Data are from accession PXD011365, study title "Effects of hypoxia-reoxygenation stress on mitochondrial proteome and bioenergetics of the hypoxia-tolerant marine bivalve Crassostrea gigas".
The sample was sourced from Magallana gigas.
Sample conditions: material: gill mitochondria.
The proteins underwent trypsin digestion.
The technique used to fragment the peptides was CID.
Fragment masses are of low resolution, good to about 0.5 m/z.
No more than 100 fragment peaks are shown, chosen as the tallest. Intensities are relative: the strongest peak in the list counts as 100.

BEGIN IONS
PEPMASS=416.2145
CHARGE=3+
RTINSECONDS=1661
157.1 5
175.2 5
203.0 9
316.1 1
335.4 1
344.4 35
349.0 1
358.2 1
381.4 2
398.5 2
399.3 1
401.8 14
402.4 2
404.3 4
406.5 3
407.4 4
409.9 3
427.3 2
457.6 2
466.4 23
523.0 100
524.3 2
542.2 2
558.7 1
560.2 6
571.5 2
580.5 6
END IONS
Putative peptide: SDLEDERVVGK
Estimated probability: 99%
PTMs: none
Bonds covered: 5 of 10
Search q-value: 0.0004
Precursor neutral mass: 1245.622 Da
Residues the ladder does not order: E6-K11
What each peak is: 175.2 is a2 | 203.0 is b2 | 344.4 is y6(2+) | 401.8 is y7(2+) | 466.4 is y8(2+) | 523.0 is y9(2+) | 560.2 is b5 | 580.5 is y10(2+)